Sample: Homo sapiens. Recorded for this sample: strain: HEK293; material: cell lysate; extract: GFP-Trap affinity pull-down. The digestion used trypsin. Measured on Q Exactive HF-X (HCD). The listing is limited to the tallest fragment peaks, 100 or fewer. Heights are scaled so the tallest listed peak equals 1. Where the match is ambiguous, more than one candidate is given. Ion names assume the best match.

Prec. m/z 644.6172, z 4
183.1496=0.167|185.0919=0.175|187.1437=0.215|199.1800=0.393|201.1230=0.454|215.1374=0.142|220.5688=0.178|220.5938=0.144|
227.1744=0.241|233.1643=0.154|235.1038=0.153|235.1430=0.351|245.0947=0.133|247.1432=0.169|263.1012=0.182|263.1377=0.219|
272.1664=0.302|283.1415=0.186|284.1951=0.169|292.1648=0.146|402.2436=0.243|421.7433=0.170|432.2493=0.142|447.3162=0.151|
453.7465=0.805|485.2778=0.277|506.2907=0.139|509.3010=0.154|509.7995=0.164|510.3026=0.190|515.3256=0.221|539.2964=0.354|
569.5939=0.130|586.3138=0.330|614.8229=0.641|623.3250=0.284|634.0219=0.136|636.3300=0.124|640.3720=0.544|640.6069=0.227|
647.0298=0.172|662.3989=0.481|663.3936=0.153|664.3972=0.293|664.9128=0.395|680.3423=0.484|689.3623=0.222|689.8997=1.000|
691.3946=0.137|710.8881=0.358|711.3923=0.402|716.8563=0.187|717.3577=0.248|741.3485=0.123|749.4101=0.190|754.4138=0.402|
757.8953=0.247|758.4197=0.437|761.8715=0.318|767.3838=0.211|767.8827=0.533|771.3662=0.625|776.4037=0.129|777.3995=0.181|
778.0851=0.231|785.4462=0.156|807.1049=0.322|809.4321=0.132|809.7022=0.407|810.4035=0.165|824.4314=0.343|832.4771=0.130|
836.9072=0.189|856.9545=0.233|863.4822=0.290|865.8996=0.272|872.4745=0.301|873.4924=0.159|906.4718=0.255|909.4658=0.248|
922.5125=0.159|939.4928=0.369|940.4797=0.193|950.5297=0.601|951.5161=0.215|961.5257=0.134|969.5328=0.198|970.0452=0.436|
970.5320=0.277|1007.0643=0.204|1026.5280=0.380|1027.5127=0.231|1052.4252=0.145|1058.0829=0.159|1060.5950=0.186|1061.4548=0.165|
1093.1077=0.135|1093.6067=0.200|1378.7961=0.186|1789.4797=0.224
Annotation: 292.1648 [b2], 432.2493 [b12³⁺], 634.0219 [y17³⁺], 640.3720 [precursor-NH3⁴⁺], 689.8997 [y12²⁺], 749.4101 [y13-H2O²⁺], 758.4197 [y13²⁺], 785.4462 [y7], 832.4771 [b8], 863.4822 [y15-H2O²⁺], 872.4745 [y15²⁺], 922.5125 [y8], 950.5297 [y17²⁺], 961.5257 [b9], 1007.0643 [y18²⁺], 1060.5950 [b10], 1093.1077 [y20²⁺], 1093.6067 [y20²⁺+i], 1378.7961 [y12]
Candidates, best first:
- KYVATLGVEVHPLVFHTNRGPIK 90%
Modifications: none | Formula: C120H191N33O30 | Calculated monoisotopic mass: 2574.4435 Da | Backbone bonds with an ion: 11 of 22 | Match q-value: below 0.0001 | Species: Homo sapiens | Observed mass: 2574.440 Da | Residues whose order the peaks leave open: K1-Y2, A4-T5, G7-V8, L13-F15, T17-K23